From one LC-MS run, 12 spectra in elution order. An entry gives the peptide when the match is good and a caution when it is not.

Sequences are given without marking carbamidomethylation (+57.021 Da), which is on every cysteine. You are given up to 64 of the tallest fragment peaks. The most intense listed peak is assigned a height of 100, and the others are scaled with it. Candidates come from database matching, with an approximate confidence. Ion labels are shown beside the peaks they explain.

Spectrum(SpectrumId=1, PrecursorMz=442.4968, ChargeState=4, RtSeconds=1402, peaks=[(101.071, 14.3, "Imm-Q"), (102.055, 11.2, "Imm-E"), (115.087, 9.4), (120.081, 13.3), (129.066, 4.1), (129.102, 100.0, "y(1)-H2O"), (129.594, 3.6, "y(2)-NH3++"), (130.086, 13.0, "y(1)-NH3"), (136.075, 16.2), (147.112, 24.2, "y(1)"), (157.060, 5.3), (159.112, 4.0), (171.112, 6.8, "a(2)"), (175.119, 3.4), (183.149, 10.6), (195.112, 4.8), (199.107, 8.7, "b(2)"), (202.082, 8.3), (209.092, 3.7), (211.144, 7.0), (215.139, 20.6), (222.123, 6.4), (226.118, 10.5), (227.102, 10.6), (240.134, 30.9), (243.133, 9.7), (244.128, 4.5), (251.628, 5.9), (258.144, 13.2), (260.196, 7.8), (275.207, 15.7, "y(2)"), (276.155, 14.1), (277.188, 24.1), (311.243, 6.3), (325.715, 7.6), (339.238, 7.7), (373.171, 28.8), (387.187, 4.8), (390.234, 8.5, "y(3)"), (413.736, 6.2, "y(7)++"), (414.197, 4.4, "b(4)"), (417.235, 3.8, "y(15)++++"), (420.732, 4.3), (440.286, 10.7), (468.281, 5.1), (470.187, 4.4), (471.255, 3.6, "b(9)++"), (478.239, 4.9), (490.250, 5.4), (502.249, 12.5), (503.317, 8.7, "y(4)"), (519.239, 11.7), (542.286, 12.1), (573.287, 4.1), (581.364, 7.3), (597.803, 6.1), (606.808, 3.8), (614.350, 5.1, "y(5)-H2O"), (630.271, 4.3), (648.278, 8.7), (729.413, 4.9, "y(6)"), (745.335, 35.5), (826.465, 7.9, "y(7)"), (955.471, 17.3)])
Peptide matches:
1. TPQSVTAKQPPEIDKK, firm
Theoretical neutral mass: 1765.9574 Da
Mass error: +0.4 ppm
Share of listed intensity explained: 35%
Organism: Homo sapiens
Precursor neutral mass: 1765.958 Da
Likely also present: LEKPLPENEEK (3+), giving b(2) = 243.133, y(2) = 276.155, b(4) = 468.281, y(4) = 519.239, b(5) = 581.364, y(5) = 648.278, y(6) = 745.335, y(8) = 955.471

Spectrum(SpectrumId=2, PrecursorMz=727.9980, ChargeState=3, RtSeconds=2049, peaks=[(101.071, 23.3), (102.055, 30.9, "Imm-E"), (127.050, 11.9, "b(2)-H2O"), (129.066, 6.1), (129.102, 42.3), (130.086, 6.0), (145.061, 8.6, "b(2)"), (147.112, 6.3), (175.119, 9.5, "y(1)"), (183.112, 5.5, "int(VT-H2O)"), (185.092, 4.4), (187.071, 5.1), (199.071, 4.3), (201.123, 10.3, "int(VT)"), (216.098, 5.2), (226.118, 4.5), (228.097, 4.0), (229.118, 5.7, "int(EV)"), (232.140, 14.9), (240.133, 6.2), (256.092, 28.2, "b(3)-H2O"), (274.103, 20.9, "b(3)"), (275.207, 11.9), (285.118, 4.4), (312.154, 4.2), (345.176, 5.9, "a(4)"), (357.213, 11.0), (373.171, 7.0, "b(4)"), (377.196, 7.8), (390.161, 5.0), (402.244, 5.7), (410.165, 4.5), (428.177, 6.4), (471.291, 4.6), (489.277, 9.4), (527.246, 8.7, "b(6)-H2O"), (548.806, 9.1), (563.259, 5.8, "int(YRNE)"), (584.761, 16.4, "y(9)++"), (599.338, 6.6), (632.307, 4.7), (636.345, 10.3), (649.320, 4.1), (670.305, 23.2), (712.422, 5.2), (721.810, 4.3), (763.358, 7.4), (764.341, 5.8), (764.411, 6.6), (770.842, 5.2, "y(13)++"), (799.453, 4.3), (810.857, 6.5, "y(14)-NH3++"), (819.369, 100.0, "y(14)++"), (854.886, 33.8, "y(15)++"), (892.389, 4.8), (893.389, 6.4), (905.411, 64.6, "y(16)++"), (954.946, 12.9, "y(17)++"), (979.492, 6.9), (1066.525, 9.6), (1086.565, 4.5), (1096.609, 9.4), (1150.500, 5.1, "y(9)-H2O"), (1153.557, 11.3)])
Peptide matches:
1. GSEVTAPVASDSSYRNECPR, good
Theoretical neutral mass: 2180.9757 Da
Mass error: -1.6 ppm
Share of listed intensity explained: 53%
Organism: Homo sapiens
Precursor neutral mass: 2180.972 Da

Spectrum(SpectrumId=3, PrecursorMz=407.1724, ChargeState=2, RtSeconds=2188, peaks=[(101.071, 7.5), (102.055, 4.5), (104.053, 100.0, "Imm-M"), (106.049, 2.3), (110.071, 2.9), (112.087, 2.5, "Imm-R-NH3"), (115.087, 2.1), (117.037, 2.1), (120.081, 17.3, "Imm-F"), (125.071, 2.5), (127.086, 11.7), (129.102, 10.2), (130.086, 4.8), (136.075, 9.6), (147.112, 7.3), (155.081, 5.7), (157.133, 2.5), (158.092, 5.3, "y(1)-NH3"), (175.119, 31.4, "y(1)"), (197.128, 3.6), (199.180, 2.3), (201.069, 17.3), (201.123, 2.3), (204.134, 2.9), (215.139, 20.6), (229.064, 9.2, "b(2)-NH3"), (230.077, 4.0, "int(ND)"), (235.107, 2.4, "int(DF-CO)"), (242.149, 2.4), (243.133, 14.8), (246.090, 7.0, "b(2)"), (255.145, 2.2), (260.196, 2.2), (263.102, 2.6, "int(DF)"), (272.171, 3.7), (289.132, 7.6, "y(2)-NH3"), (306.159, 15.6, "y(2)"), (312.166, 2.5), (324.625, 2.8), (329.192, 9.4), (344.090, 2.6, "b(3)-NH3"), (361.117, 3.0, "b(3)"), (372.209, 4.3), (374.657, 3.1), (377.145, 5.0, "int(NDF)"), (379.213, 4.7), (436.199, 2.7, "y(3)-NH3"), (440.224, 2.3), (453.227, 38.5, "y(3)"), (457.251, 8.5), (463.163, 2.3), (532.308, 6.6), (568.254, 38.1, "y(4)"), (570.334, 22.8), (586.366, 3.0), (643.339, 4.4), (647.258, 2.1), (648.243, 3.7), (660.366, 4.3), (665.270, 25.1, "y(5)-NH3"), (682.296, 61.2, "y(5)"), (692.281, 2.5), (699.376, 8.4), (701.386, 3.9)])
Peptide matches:
1. MNDFMR, firm
Theoretical neutral mass: 812.3309 Da
Mass error: -0.8 ppm
Share of listed intensity explained: 60%
Organism: Homo sapiens
Precursor neutral mass: 812.330 Da

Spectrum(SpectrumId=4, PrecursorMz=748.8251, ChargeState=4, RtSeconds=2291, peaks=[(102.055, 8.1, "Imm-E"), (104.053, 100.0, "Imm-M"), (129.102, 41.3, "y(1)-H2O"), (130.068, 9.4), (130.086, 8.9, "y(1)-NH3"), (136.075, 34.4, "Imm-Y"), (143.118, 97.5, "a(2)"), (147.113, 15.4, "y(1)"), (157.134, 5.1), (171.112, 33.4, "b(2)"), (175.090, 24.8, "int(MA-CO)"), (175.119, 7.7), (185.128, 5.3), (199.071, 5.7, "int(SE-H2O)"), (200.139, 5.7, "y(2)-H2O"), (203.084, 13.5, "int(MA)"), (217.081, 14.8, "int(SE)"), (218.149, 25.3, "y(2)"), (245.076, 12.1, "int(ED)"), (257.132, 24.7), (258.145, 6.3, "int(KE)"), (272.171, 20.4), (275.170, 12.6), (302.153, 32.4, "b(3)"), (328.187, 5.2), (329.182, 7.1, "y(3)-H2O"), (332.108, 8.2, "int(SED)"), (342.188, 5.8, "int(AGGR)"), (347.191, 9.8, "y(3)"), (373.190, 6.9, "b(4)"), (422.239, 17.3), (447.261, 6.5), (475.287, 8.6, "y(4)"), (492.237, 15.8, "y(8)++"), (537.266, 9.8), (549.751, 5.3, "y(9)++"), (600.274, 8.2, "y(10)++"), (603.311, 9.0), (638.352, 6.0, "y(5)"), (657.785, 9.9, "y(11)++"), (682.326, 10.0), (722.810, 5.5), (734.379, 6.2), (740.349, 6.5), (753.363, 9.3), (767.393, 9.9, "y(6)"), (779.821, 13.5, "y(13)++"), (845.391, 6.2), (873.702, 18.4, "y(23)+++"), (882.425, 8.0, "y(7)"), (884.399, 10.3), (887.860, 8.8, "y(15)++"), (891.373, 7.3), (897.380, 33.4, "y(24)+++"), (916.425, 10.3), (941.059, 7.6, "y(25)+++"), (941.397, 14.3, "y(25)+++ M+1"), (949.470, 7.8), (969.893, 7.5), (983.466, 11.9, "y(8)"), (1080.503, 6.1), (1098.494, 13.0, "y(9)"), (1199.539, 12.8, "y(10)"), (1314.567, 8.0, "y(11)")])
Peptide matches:
1. GLMAGGRPEGQYSEDEDTDTDEYKEAK selected as M+1, good
Theoretical neutral mass: 2990.2724 Da
Share of listed intensity explained: 76%
Organism: Homo sapiens
Precursor neutral mass: 2991.271 Da (M+1 peak)

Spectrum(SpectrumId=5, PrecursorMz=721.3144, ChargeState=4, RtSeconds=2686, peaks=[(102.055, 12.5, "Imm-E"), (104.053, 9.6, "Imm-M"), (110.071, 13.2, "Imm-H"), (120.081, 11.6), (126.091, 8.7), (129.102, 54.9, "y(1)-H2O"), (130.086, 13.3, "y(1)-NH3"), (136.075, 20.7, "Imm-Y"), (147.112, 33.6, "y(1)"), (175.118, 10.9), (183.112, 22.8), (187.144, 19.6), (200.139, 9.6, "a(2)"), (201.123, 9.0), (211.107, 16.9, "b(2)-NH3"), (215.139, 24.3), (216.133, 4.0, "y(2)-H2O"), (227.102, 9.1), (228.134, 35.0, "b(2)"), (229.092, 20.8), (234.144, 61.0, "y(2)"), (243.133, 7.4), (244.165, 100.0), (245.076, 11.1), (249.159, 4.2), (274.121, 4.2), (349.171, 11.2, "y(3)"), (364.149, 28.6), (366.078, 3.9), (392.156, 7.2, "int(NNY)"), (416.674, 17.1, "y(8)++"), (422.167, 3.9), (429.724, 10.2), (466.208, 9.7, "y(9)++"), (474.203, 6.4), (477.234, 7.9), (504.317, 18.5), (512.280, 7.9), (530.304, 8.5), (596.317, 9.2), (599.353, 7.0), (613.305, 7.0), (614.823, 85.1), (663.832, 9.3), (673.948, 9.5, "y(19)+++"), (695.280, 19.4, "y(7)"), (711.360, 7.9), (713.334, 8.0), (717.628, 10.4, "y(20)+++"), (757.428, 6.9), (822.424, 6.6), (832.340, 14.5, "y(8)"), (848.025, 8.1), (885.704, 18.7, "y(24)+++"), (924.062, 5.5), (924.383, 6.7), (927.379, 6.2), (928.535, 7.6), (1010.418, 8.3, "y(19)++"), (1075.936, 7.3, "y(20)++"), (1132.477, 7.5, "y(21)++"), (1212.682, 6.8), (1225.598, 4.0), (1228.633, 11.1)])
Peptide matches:
1. LNNNYLMSGKNDVDDEEVHGSSDDSK, good
Theoretical neutral mass: 2881.2308 Da
Mass error: -0.8 ppm
Share of listed intensity explained: 43%
Organism: Homo sapiens
Precursor neutral mass: 2881.228 Da

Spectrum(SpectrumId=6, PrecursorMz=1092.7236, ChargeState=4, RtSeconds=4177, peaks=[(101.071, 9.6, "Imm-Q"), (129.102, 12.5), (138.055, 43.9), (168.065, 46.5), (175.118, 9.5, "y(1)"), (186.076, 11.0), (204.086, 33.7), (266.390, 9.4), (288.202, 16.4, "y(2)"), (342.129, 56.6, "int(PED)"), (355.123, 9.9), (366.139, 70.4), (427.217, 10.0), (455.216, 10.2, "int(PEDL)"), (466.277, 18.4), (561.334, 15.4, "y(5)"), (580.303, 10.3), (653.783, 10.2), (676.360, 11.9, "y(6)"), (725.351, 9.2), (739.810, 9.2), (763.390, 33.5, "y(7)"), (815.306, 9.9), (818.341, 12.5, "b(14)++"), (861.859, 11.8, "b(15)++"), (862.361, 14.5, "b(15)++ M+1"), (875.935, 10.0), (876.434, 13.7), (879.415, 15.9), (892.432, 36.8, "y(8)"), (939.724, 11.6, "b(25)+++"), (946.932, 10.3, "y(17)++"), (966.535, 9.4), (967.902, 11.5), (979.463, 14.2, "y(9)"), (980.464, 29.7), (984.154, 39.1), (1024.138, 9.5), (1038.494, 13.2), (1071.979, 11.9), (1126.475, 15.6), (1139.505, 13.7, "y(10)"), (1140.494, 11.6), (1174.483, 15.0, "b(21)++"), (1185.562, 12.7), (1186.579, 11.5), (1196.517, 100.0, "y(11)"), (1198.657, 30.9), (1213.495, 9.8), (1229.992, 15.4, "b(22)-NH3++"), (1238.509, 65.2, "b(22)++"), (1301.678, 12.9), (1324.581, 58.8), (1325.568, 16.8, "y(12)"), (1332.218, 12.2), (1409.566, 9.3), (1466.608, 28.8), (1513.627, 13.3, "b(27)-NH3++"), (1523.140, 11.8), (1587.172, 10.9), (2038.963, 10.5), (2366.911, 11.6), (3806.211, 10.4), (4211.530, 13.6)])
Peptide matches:
1. AKEGCQSDSMRQEQSPNANNDQPEDLIQ(deam)GCSESDSSVLR, tentative
2. AKEGCQSDSMRQEQSPNANNDQPEDLIQGCSESDSSVLR selected as M+1, speculative
3. AKEGCQSDSMRQEQSPNANNDQ(deam)PEDLIQGCSESDSSVLR, speculative
Organism: Homo sapiens
Precursor neutral mass: 4366.865 Da

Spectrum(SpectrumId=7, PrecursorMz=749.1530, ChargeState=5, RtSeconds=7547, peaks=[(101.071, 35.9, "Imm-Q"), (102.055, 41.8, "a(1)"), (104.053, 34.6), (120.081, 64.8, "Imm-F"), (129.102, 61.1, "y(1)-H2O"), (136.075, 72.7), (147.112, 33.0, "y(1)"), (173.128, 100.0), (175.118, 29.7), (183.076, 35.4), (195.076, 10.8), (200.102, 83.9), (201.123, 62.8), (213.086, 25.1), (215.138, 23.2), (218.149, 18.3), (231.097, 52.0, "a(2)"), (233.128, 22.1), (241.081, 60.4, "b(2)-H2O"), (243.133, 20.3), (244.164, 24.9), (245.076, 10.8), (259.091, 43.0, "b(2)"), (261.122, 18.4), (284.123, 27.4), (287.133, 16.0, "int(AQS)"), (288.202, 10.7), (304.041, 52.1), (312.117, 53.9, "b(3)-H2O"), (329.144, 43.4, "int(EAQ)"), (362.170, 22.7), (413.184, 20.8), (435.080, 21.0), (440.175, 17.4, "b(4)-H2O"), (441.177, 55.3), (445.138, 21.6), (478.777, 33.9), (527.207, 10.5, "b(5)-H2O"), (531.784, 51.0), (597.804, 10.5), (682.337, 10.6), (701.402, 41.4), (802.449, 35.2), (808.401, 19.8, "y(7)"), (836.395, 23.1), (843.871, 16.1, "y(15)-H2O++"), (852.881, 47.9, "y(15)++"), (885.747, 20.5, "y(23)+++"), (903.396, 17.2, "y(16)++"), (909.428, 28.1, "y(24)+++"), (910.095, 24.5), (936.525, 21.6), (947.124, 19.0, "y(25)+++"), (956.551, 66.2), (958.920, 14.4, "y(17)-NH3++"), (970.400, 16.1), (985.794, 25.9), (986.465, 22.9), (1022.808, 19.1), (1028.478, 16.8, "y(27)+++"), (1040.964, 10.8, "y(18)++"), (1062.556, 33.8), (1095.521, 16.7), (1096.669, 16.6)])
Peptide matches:
1. EEAQSLEDLAGFKELFQTPDHTEESTTDDKTTK selected as M+1, good
Theoretical neutral mass: 3739.7225 Da
Share of listed intensity explained: 37%
Organism: Homo sapiens
Precursor neutral mass: 3740.729 Da (M+1 peak)

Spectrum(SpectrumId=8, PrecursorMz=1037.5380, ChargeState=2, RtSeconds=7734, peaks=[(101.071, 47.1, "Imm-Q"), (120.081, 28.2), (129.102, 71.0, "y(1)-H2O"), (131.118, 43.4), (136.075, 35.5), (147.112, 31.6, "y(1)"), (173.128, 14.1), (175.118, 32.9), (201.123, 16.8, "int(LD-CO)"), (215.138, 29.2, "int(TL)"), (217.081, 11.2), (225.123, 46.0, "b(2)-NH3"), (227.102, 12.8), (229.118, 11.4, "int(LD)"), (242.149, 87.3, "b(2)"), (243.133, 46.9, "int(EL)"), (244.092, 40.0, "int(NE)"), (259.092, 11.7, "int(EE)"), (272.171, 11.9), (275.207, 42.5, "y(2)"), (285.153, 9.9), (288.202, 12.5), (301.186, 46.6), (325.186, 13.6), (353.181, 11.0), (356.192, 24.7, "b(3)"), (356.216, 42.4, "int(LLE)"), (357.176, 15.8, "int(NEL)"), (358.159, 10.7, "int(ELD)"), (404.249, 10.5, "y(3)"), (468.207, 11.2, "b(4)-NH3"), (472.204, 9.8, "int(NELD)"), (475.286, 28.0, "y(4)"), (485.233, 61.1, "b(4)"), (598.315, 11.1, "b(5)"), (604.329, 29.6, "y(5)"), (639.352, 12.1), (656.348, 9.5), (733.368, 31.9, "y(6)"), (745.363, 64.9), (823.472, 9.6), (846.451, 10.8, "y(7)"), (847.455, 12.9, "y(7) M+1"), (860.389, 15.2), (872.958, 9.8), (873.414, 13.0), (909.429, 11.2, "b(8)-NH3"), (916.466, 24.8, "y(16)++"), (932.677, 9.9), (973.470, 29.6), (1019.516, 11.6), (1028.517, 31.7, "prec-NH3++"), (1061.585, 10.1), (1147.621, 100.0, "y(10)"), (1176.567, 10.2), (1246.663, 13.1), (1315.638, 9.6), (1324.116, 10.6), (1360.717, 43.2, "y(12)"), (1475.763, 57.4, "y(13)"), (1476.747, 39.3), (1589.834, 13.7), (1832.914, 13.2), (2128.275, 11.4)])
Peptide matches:
1. LQNELDNVSTLLEEAEKK selected as M+1, good
Theoretical neutral mass: 2072.0637 Da
Share of listed intensity explained: 64%
Organism: Homo sapiens
Precursor neutral mass: 2073.061 Da (M+1 peak)

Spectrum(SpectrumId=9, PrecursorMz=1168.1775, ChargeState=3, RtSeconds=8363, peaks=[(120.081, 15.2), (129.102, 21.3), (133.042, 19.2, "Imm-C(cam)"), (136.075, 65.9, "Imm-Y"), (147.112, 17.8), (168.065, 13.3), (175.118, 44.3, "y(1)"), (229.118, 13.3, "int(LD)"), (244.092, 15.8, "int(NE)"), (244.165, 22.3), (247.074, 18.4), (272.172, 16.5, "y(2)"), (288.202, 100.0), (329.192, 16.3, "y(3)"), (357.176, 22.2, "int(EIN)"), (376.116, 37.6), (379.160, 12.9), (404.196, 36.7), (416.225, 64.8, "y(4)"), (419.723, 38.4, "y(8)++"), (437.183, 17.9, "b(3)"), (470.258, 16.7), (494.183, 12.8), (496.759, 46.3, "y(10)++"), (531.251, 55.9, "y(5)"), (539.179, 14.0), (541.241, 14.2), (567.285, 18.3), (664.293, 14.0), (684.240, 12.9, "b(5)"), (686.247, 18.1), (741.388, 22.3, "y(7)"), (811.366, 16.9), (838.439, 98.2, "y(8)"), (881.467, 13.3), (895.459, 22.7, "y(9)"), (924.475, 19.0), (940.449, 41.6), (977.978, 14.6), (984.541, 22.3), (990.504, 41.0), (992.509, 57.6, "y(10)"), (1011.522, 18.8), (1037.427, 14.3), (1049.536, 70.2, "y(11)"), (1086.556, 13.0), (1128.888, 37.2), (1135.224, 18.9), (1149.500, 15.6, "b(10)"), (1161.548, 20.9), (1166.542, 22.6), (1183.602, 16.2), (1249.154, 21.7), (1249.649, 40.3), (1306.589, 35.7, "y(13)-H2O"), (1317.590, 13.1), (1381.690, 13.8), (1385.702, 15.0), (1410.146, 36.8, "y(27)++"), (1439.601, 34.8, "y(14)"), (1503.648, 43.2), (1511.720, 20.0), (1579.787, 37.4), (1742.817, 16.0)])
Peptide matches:
1. YLCSCPPGTLGVLCEINEDDCGPGPPLDSGPR, good
Theoretical neutral mass: 3501.5309 Da
Mass error: -5.8 ppm
Share of listed intensity explained: 47%
Organism: Homo sapiens
Precursor neutral mass: 3501.511 Da

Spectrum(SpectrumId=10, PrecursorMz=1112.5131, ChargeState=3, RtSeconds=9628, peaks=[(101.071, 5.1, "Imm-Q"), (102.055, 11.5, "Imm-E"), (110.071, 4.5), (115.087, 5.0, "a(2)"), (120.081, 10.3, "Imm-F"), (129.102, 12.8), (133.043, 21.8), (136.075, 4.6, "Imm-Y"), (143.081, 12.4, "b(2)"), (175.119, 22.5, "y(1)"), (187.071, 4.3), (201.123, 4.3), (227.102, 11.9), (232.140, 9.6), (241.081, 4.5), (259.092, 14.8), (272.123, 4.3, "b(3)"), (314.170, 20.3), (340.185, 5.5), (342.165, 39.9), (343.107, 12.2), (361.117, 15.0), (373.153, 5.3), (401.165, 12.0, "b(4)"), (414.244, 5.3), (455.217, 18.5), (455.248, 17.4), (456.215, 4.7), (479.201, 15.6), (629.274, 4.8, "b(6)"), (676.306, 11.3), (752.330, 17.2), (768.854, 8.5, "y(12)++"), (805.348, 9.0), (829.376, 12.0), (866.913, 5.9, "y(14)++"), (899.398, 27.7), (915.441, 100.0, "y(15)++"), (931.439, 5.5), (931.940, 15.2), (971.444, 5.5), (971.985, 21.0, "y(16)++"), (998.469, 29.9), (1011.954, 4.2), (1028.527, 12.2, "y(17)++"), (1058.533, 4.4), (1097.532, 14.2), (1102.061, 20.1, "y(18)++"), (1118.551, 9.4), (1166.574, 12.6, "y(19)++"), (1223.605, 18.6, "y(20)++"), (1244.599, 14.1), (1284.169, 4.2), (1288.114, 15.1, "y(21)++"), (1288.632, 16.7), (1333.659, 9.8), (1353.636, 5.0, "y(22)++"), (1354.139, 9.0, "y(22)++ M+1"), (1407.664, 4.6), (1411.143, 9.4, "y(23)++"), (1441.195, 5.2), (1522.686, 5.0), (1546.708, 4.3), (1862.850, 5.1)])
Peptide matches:
1. AAEELDMENEFLLPPVFGEEYEEQPRPR selected as M+1, fair
2. AAEELDMEN(deam)EFLLPPVFGEEYEEQPRPR, speculative
Organism: Homo sapiens
Precursor neutral mass: 3334.517 Da (M+1 peak)

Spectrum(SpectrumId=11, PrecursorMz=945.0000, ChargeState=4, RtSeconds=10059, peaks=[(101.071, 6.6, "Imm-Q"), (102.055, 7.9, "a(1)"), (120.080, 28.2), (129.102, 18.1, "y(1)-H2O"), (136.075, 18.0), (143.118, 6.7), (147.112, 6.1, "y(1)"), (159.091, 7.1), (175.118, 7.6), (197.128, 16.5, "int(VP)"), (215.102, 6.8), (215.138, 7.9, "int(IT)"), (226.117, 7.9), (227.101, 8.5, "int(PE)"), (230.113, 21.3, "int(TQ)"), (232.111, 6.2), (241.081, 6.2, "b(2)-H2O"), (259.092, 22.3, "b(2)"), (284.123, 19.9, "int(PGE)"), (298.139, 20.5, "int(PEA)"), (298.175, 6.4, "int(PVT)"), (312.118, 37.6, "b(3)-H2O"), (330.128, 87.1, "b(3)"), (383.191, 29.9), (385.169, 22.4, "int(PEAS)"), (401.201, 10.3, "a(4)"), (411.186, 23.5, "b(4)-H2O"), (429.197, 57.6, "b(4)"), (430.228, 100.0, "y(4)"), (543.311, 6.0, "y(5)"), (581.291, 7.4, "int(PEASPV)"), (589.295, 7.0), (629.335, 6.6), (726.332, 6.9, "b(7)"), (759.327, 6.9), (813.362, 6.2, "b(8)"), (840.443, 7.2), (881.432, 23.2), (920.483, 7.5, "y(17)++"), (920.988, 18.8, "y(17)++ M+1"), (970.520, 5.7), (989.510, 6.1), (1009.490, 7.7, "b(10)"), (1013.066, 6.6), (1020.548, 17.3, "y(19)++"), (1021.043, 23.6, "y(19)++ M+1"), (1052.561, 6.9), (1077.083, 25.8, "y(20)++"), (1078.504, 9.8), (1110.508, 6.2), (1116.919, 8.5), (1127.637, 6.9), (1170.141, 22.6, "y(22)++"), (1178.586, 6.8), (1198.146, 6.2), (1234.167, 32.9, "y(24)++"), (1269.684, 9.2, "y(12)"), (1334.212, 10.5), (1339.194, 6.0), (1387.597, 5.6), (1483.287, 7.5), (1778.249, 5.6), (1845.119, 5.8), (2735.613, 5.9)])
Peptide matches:
1. EEAVPEASPVTQAGASVITVETVIQENVGAQKIPGEK selected as M+1, good
Theoretical neutral mass: 3774.9527 Da
Share of listed intensity explained: 71%
Organism: Homo sapiens
Precursor neutral mass: 3775.971 Da (M+1 peak)

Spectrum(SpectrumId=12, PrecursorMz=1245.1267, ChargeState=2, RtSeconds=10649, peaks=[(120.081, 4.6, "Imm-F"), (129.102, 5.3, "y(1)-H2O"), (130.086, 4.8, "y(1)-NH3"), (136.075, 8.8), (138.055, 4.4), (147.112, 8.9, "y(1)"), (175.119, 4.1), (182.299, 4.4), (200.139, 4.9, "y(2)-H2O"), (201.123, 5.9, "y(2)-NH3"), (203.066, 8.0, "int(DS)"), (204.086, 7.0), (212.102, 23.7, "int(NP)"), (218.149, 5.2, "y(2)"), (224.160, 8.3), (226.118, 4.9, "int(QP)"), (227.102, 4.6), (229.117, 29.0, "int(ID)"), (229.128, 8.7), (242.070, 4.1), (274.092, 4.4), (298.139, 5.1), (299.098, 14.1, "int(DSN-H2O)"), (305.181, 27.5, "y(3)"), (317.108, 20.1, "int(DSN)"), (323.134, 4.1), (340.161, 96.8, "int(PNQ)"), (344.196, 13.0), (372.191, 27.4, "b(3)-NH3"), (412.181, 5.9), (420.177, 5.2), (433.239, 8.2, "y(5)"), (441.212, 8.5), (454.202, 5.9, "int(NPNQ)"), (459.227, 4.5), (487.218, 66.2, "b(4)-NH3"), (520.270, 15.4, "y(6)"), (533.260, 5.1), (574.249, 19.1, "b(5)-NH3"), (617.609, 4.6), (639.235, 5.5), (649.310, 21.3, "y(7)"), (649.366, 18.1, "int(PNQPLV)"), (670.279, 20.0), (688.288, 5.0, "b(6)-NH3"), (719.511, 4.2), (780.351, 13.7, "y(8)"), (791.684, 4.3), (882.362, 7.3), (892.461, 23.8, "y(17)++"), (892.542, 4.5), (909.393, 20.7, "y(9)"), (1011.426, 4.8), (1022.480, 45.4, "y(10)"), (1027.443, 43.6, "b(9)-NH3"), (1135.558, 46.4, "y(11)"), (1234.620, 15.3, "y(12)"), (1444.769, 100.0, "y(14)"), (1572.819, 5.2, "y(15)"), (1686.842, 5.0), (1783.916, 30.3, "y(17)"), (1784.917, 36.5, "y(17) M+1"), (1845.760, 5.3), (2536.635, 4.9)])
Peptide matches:
1. QFIDSNPNQPLVILEMESGASAK selected as M+1, good
Theoretical neutral mass: 2487.2315 Da
Share of listed intensity explained: 82%
Organism: Homo sapiens
Precursor neutral mass: 2488.239 Da (M+1 peak)

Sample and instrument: The sample was prepared from Homo sapiens. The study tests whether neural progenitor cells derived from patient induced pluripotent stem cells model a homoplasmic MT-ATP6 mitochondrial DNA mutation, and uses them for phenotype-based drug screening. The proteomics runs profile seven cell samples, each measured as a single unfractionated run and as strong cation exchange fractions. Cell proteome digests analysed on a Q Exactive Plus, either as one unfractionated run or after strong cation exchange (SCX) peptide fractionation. Sample details: method: strong cation exchange fractionation; extract: strong cation exchange peptide fraction; fraction: SCX fraction 4. Enzyme: trypsin. The method of fragmentation was HCD.